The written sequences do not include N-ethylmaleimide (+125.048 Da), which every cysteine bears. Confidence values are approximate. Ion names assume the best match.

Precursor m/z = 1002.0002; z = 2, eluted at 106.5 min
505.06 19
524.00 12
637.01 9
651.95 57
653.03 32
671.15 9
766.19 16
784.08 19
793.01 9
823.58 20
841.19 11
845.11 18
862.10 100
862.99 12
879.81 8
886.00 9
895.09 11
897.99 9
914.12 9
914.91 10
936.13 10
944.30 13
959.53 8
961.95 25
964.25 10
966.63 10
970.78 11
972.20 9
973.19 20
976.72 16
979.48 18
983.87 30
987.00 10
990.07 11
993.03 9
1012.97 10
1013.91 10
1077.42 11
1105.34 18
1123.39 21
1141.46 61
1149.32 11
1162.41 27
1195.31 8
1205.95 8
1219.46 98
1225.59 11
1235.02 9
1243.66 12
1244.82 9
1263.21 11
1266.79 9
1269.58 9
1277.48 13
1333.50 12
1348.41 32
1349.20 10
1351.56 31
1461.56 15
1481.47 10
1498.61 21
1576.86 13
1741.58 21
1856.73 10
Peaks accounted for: 505.06: y4, 651.95: y5, 862.10: y7, 1105.34: y9, 1162.41: y10, 1219.46: y11, 1348.41: y12, 1461.56: y13, 841.19: b8, 1141.46: b11, 1351.56: b13, 1498.61: b14, 1741.58: b16, 1856.73: b17, 766.19: b7-H2O, 1123.39: b11-H2O, 1333.50: b13-H2O, 993.03: precursor-H2O++, 862.99: y7 iso1
Leading candidate: LSIIDLEGGDQPIFNEDK [99%]
Modified residues: none
Chemical formula: C88H139N21O32
Calculated monoisotopic mass: 2001.9895 Da
Mass error: -1.8 ppm
Order not fixed by the main ion series: L1-D5, D10-Q11, P12-I13, N15-E16

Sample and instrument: The enzyme used for digestion was trypsin. For these measurements the instrument was Orbitrap Fusion Lumos and fragmentation was done by CID. Low-resolution MS/MS; allow 0.5 m/z on fragment masses.